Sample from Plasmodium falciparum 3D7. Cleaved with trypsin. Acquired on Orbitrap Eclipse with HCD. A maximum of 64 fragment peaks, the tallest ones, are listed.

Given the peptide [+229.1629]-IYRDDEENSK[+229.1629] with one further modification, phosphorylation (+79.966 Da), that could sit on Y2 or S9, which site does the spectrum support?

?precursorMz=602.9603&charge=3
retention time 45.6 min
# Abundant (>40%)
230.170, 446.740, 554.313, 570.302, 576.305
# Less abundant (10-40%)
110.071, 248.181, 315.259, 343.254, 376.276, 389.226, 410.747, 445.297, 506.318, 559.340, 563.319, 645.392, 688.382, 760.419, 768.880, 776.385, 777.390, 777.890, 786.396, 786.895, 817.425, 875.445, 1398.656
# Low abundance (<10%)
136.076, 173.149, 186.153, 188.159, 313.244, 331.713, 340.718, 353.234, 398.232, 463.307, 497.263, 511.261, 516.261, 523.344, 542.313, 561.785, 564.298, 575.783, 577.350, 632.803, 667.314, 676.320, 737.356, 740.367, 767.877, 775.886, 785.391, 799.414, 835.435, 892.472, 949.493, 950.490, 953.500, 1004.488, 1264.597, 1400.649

Placement on S9 fits b4^2+ at 389.226, b5^2+ at 446.740 and b2 at 506.318; placement on Y2 does not. The site of modification is S9; the peptide is [+229.1629]-IYRDDEENS[+79.9663]K[+229.1629].

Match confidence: 99%
Assignments: 136.076 (Y immonium), 230.170 (whole tag), 315.259 (a1), 331.713 (b3^2+), 343.254 (b1), 376.276 (y1), 389.226 (b4^2+), 445.297 (y2-H3PO4), 446.740 (b5^2+), 506.318 (b2), 511.261 (b6^2+), 559.340 (y3-H3PO4), 570.302 (precursor-H3PO4^3+), 575.783 (b7^2+), 632.803 (b8^2+), 645.392 (b3-NH3), 667.314 (b9-H3PO4^2+), 688.382 (y4-H3PO4), 760.419 (b4-NH3), 817.425 (y5-H3PO4), 875.445 (b5-NH3), 892.472 (b5), 1004.488 (b6-NH3), 1264.597 (b8)